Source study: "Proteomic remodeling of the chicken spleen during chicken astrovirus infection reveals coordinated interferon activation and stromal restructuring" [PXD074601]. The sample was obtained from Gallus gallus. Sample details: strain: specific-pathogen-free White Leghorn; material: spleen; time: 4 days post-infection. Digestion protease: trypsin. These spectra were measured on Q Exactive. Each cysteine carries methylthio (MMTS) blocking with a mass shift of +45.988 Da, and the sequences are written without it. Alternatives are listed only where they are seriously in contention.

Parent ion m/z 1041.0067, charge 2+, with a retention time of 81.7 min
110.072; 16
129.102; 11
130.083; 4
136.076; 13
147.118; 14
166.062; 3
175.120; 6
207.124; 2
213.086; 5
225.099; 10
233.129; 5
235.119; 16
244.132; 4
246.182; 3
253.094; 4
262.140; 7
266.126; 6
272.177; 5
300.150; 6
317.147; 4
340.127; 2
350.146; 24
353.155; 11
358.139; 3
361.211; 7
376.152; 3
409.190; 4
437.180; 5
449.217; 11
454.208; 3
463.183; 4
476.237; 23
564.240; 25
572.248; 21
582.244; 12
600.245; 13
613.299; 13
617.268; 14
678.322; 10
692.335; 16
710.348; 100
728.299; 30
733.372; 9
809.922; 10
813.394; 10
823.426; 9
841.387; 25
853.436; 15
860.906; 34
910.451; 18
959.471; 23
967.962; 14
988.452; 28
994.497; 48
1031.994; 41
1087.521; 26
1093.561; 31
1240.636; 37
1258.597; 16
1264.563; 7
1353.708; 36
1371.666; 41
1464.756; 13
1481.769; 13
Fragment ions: 262.140 [y2] | 361.211 [y3] | 476.237 [y4] | 613.299 [y5] | 710.348 [y6] | 823.426 [y7] | 994.497 [y9] | 1093.561 [y10] | 1240.636 [y11] | 1353.708 [y12] | 1481.769 [y13] | 809.922 [y14++] | 853.436 [y15++] | 959.471 [y17++] | 376.152 [b3] | 463.183 [b4] | 600.245 [b5] | 728.299 [b6] | 841.387 [b7] | 988.452 [b8] | 1087.521 [b9] | 1258.597 [b11] | 1371.666 [b12] | 860.906 [b15++] | 910.451 [b16++] | 967.962 [b17++] | 129.102 [y1-H2O] | 244.132 [y2-H2O] | 692.335 [y6-H2O] | 1464.756 [y13-NH3] | 358.139 [b3-H2O] | 233.129 [a2] | 572.248 [a5] | 813.394 [a7] | 1031.994 [parent-H2O++] | 207.124 [int(PH-CO)] | 213.086 [int(PD)] | 225.099 [int(SH)] | 235.119 [int(PH)] | 253.094 [int(HD)] | 266.126 [int(HQ)] | 340.127 [int(DSH)] | 350.146 [int(PHD)] | 353.155 [int(SHQ)] | 437.180 [int(PDSH)] | 449.217 [int(PHDV)] | 564.240 [int(PHDVD)] | 678.322 [int(PDSHQL)] | 110.072 [Imm-H] | 136.076 [Imm-Y]
Interpretation: YPDSHQLFVGNLPHDVDK [secure, 99%]
Formula: C94H137N25O29
Error: -1.2 ppm
Matched intensity: 91%
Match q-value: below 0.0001
Observed mass: 2079.999 Da
Order not fixed by the main ion series: P2-D3, G10-N11